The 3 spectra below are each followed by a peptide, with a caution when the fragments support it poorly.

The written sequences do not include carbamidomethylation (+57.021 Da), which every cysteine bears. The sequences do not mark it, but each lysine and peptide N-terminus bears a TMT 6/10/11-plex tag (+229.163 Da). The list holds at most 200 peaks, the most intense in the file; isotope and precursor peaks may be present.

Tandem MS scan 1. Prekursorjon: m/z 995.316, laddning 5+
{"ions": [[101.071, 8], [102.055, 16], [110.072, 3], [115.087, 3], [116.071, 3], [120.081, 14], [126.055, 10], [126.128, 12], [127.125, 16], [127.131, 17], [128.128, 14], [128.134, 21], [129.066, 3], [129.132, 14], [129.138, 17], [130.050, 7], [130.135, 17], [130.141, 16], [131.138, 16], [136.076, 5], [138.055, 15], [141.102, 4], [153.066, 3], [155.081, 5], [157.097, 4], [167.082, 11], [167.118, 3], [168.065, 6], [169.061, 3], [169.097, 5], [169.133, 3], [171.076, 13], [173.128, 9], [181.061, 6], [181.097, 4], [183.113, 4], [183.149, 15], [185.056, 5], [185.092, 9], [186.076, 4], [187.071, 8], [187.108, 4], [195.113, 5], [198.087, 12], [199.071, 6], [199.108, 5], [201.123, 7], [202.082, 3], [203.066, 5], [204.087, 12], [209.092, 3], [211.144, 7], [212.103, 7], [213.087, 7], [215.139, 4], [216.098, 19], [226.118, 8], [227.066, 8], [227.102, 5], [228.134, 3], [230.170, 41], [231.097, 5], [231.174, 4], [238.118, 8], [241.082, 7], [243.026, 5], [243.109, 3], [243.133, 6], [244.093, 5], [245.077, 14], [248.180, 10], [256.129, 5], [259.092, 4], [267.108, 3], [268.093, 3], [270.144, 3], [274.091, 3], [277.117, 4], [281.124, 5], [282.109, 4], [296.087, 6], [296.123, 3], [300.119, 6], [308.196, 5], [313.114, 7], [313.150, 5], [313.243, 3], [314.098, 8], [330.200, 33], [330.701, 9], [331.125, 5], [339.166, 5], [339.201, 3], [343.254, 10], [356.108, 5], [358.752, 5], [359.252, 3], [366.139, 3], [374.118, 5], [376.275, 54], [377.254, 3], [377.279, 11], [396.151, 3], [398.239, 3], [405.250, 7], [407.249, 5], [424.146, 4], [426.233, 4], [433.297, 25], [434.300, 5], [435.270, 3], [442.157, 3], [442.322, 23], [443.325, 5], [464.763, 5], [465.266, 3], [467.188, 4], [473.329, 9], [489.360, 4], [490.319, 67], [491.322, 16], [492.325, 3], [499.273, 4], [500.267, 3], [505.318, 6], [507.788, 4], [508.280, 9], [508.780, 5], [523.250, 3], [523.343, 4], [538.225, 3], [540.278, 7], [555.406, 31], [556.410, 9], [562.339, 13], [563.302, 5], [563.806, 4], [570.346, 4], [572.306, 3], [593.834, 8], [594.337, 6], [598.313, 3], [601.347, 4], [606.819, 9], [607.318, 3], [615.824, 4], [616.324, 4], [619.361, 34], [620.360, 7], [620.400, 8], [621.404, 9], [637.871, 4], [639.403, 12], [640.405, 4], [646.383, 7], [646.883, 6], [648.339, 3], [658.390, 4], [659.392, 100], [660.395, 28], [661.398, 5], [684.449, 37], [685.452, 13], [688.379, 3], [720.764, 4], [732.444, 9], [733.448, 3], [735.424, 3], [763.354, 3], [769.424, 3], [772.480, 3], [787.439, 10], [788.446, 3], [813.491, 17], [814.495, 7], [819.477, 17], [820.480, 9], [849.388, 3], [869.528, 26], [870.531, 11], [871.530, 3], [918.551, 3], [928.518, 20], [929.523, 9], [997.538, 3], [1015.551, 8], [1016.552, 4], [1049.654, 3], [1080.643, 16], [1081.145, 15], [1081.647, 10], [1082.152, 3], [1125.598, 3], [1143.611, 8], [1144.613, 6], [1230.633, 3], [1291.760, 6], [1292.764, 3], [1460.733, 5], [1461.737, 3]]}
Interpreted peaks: no assignments
First choice: no confident match
Neutral mass: 4971.544 Da

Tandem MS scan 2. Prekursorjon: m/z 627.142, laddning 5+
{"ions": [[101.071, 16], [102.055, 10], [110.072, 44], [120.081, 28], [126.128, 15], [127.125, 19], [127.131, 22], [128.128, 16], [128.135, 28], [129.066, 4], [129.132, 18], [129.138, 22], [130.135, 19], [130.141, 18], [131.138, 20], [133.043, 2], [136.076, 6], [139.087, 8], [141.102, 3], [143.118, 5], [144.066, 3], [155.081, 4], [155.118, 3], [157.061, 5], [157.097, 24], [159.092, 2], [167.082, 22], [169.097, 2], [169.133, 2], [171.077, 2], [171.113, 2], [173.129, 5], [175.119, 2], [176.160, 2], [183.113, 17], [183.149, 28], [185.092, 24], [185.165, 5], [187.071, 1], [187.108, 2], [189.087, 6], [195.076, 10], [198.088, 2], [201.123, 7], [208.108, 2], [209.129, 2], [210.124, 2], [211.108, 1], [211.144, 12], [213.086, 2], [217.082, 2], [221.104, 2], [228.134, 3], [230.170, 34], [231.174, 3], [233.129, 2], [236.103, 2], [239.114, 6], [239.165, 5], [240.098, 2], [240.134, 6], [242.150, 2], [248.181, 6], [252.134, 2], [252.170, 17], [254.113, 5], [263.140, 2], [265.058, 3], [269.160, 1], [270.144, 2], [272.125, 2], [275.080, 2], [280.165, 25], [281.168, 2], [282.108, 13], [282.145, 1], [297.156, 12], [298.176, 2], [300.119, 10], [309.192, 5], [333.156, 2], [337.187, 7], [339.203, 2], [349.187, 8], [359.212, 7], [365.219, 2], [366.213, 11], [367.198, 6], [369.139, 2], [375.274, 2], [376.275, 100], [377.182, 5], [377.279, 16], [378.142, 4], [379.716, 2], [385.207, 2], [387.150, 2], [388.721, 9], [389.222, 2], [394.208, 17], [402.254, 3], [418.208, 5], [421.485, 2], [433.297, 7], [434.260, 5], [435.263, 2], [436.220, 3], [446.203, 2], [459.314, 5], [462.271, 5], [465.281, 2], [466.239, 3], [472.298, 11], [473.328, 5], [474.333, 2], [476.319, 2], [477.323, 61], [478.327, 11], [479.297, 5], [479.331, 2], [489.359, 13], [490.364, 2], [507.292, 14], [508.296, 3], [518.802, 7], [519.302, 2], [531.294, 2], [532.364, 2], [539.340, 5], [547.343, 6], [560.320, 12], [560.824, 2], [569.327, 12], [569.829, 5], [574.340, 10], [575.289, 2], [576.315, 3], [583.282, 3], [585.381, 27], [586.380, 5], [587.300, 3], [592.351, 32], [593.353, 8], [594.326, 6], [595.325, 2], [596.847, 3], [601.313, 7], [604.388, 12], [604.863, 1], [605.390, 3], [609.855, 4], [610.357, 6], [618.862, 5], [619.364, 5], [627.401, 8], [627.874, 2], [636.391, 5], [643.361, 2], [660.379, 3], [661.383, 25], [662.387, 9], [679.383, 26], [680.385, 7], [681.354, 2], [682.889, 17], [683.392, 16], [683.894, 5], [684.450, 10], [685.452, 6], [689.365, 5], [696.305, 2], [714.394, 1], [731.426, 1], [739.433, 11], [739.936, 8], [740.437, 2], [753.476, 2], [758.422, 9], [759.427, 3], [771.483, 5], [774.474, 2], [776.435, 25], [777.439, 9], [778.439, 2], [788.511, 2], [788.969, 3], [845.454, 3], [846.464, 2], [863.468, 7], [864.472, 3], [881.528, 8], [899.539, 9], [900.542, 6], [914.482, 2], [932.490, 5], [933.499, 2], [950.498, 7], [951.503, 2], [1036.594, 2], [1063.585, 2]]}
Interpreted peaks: no assignments
First choice: none found
Neutral mass: 3130.674 Da

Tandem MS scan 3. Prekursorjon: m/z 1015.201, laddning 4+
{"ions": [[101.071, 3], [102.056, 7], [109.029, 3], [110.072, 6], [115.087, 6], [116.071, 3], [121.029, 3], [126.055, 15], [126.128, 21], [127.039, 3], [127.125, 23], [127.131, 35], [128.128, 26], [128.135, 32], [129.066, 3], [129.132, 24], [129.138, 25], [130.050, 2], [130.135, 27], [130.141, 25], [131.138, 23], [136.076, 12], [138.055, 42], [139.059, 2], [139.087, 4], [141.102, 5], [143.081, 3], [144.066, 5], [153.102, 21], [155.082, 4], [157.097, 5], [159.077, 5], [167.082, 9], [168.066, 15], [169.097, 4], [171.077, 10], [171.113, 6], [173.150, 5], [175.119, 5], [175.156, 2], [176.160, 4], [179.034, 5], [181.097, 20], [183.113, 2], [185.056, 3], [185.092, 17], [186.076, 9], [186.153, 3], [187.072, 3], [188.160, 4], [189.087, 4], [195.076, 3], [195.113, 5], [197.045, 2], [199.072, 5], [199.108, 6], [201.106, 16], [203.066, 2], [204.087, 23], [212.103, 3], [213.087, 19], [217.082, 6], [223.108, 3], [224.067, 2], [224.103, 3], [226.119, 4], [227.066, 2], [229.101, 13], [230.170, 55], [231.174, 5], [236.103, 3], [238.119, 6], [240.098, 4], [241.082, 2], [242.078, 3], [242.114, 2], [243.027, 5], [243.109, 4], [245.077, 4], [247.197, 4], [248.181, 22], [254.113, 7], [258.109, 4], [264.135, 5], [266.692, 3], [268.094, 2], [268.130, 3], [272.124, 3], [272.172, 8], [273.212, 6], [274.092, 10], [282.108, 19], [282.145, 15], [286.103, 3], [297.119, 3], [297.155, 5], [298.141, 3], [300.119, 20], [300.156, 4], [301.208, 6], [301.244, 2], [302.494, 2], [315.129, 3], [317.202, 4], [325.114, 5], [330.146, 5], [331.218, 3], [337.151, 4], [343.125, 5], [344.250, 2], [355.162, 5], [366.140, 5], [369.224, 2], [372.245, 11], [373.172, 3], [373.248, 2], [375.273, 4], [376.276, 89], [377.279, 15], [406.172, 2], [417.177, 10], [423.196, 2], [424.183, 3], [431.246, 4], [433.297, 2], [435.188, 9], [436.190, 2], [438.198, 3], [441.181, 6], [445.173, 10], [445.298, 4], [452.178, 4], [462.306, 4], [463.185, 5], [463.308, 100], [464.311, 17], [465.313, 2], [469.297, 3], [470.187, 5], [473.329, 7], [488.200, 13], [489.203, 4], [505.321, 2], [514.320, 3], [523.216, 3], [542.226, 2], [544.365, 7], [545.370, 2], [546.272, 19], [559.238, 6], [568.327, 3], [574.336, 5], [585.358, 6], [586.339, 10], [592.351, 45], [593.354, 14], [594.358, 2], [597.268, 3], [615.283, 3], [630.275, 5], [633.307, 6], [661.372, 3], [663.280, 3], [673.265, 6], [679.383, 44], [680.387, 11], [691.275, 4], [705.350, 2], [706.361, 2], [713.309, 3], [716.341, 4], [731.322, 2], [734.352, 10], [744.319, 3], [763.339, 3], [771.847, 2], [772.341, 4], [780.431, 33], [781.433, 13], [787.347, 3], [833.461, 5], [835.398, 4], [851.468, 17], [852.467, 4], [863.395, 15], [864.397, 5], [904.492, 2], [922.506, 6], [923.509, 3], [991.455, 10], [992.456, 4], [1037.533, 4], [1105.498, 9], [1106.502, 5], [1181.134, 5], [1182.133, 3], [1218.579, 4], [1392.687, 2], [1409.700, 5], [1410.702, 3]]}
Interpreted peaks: no assignments
First choice: no peptide assigned
Neutral mass: 4056.775 Da

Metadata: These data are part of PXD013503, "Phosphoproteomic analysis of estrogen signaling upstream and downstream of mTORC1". Organism: Homo sapiens. The instrument in this experiment was Q Exactive.